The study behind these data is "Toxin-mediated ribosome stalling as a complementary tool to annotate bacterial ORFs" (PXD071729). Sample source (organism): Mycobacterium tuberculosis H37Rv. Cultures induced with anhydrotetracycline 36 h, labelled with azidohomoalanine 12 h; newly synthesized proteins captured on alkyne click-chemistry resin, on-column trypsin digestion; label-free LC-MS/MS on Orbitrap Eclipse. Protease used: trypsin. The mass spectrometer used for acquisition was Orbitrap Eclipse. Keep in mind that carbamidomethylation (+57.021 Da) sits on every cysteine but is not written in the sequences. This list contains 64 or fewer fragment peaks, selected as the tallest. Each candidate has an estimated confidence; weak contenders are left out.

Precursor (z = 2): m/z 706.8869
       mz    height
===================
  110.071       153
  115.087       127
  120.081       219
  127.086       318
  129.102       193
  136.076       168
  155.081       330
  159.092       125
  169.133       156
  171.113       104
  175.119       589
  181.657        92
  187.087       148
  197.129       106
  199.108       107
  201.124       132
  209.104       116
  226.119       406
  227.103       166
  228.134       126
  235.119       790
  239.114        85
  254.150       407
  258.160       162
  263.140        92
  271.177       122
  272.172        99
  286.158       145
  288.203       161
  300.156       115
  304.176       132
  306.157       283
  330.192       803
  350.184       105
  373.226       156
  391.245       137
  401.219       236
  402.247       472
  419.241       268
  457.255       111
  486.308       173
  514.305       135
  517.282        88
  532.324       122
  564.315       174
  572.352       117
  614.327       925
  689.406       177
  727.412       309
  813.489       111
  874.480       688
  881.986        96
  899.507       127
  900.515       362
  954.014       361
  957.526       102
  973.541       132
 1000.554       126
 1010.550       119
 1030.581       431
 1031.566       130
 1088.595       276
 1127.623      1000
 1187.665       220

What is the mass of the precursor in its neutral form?
1411.759 Da, which is the difference m/z − 1.00728 multiplied by 2.

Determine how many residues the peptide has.
Number of residues: 13.

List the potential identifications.
VWPGVFLPDGGIR
Confidence in the match: high

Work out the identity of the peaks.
[(1127.62, "y11"), (614.33, "y6"), (874.48, "y8"), (175.12, "y1"), (402.25, "y4"), (254.15, "internal PGV"), (727.41, "y7"), (401.22, "internal PGVF"), (120.08, "imm(F)"), (564.32, "y11++"), (258.16, "a2"), (288.20, "y2"), (286.16, "b2"), (514.31, "internal PGVFL"), (973.54, "y9"), (228.13, "internal GGI"), (159.09, "imm(W)"), (271.18, "y2-NH3")]

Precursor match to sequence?
A theoretical m/z of 706.8879 puts the error at -1.4 ppm.

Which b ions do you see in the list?
b2.

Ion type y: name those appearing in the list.
y1, y2, y4, y6, y7, y8, y9 and y11.